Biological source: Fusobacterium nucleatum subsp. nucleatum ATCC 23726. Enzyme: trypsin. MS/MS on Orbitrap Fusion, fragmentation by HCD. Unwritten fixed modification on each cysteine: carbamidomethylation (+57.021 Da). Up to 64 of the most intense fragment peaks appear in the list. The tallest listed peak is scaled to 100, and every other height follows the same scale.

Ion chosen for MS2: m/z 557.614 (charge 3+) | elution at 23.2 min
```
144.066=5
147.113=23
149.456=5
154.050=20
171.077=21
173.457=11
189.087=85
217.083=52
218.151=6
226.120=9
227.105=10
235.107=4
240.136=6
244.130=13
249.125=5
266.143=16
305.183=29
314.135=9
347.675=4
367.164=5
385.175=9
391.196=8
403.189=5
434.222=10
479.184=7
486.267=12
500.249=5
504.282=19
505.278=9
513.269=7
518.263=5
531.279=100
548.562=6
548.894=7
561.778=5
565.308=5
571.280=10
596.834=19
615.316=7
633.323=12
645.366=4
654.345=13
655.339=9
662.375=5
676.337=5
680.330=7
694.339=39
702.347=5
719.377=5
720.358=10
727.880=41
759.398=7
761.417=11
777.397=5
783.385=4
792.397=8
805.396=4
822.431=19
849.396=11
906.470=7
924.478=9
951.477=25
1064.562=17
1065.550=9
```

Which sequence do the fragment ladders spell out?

The neutral mass calculated from the precursor m/z 557.614 and charge 3+ is 1669.820 Da.

With water plus a proton (19.018) as the starting point, the y ladder from the C-terminus reads:
y1 147.113: +128.095 = K
y2 218.151: +71.038 = A
y3 305.183: +87.032 = S
y4 434.222: +129.039 = E
y5 531.279: +97.057 = P
y6 694.339: +163.060 = Y
y7 822.431: +128.092 = K
y8 951.477: +129.046 = E
y9 1064.562: +113.085 = L/I
Delta (MH+ - last y): 606.27 = an open gap

b ions read from the N-terminal end; the starting point is a proton (1.007):
b2 217.083: +216.076 = possibly D + T, or E + S (order not shown)
b4 479.184: +262.101 = possibly D + F (order not shown)
b6 720.358: +241.174 = possibly K + L/I (order not shown)
b7 849.396: +129.038 = E

From b 479.184, y 1064.562 and the neutral mass: 128.09 = K

What the steps support is [gap 216.076][gap 262.101]KLEKYPESAK; they leave the rest open. L stands for leucine or isoleucine, which have the same mass.

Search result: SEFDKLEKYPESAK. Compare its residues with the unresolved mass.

The gap of 216.076 is SE, calculated 216.075.
The gap of 262.101 is FD, calculated 262.095.
Total: 1669.820 Da calculated, 1669.820 Da from the precursor.

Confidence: very strong
Fragment matches:
531.279 → y5
189.087 → a2
217.083 → b2
727.880 → y12^2+
694.339 → y6
305.183 → y3
951.477 → y8
147.113 → y1
822.431 → y7
596.834 → y10^2+
504.282 → FDKL internal
1064.562 → y9
266.143 → y5^2+
244.130 → DK internal
654.345 → y11^2+
849.396 → b7
227.105 → PE internal
434.222 → y4
720.358 → b6
385.175 → PESA internal
314.135 → PES internal
792.397 → y13^2+
391.196 → FDK internal
479.184 → b4
513.269 → y5-H2O
218.151 → y2
676.337 → y6-H2O
719.377 → y12-NH3^2+
702.347 → b6-H2O
518.263 → EKYP internal
561.778 → b9-H2O^2+
347.675 → y6^2+